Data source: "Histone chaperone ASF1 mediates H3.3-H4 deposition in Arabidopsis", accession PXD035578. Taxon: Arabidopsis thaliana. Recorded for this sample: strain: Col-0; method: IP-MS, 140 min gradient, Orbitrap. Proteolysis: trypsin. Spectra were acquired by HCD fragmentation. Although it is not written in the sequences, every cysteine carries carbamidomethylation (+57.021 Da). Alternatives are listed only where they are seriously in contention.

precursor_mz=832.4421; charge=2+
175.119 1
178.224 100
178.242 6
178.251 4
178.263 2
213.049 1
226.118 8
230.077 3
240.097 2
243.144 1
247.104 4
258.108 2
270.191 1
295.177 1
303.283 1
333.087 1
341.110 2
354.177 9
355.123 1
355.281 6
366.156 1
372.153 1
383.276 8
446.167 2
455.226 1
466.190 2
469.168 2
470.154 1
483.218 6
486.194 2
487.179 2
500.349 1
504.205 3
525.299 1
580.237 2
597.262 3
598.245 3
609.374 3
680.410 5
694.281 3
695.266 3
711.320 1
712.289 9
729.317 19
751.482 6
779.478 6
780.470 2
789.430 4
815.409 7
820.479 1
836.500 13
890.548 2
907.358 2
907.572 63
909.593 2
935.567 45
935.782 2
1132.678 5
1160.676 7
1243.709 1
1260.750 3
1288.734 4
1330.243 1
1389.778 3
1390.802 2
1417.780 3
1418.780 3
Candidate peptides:
  RIIPEAVGVPQQENN [0.99]
Molecular formula: C71H118N22O24; Calculated mass: 1662.8689 Da; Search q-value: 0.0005; Measured neutral mass: 1662.870 Da; Peptide ends: one end was not made by the enzyme
Peak labels:
m/z 230.077: y2-17
m/z 247.104: y2
m/z 270.191: b2
m/z 354.177: int. PQQ
m/z 355.281: a3
m/z 372.153: int. QEN
m/z 383.276: b3
m/z 483.218: int. PQQE
m/z 486.194: y4-18
m/z 487.179: y4-17
m/z 504.205: y4
m/z 597.262: int. PQQEN
m/z 609.374: b5
m/z 680.410: b6
m/z 712.289: y6-17
m/z 729.317: y6
m/z 751.482: a7
m/z 779.478: b7
m/z 836.500: b8
m/z 907.572: a9
m/z 935.567: b9
m/z 1132.678: a11
m/z 1160.676: b11
m/z 1260.750: a12
m/z 1288.734: b12
m/z 1389.778: a13
m/z 1417.780: b13
m/z 1418.780: b13 isotope